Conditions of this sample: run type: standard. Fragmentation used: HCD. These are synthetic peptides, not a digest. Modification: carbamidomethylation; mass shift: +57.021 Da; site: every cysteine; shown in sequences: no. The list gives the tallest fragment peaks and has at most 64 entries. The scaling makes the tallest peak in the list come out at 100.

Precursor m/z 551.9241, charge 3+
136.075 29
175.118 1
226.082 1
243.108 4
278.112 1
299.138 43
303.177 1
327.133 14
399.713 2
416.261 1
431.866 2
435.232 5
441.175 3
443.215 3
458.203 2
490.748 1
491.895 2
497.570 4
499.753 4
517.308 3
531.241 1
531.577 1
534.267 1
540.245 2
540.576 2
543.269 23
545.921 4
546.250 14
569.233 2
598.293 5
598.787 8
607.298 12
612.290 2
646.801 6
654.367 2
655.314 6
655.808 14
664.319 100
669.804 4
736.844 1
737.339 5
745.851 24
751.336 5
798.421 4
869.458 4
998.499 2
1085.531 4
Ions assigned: y1 +R (175.118), y2 +Q (303.177), y3 +I (416.261), y4 +T (517.308), y5 +H (654.367), y7 +GS (798.421), y7++ (399.713), y8 +A (869.458), y8++ (435.232), y9 +E (998.499), y9++ (499.753), y10 +S (1085.531), y10++ (543.269), y11++ +Q (607.298), y12++ +N (664.319), y12+++ (443.215), y13++ +Y (745.851), y13+++ (497.570), b2 +YY (327.133), b3 +N (441.175), b4 +Q (569.233), y9-H2O++ (490.748), y10-H2O++ (534.267), y11-H2O++ (598.293), y11-NH3++ (598.787), y12-H2O++ (655.314), y12-NH3++ (655.808), y13-H2O++ (736.844), y13-NH3++ (737.339), a2 (299.138), prec-H2O+++ (545.921), prec-NH3+++ (546.250), NQ internal (243.108), YN internal (278.112), immonium Y (136.075)
Ranking: {"YYNQSEAGSHTIQR": "very high"}
Modifications: none
Chemical formula: C70H104N22O25
Measured neutral mass: 1652.750 Da
Order not fixed by the main ion series: G8-S9